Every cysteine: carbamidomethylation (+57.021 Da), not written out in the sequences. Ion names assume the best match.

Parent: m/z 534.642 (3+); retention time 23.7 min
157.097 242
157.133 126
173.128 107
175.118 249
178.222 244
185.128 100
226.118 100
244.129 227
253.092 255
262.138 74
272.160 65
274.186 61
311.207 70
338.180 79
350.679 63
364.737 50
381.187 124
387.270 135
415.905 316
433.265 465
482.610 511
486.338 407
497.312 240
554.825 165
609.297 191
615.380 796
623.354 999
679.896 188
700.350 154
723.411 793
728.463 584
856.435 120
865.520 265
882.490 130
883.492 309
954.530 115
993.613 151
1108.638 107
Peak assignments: b(2) (157.097), y(1) (175.118), b(3)-H2O (226.118), b(3) (244.129), int(HD) (253.092), y(2) (274.186), int(SIH) (338.180), y(6)++ (364.737), int(HDK) (381.187), y(3) (387.270), y(7)++ (433.265), y(12)+++ (482.610), y(4) (486.338), y(8)++ (497.312), y(9)++ (554.825), b(6) (609.297), y(5) (615.380), y(10)++ (623.354), y(11)++ (679.896), y(12)++ (723.411), y(6) (728.463), b(8)-H2O (856.435), y(7) (865.520), y(8) (993.613), y(9) (1108.638)
Top hit: GVSIHDKHIEVIVR
Confidence in the match: high, 99%
Modified residues: none | Molecular formula: C71H120N22O20 | Calculated mass: 1600.9049 Da | Explained intensity: 80% | Protein: DNA-directed RNA polymerase subunit beta' (rpoC, A0QS66) | Protein's organism: Mycolicibacterium smegmatis | Measured neutral mass: 1600.904 Da | Specificity: one end was not made by the enzyme

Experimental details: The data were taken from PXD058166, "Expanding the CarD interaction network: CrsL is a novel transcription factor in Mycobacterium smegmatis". In terms of species, the sample is from Mycolicibacterium smegmatis. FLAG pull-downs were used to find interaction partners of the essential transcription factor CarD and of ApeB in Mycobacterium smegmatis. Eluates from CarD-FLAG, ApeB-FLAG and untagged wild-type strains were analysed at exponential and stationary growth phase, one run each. Sample conditions: material: cells; genotype: CarD-FLAG; treatment: anhydrotetracycline induction; dose: 1 ng/mL anhydrotetracycline; time: exponential phase (6 h); medium: Middlebrook 7H9 with 0.2% glycerol and 0.05% Tween 80; extract: anti-FLAG immunoprecipitation eluate. The protease here was trypsin. Instrument = Orbitrap Fusion Lumos; fragmentation = HCD.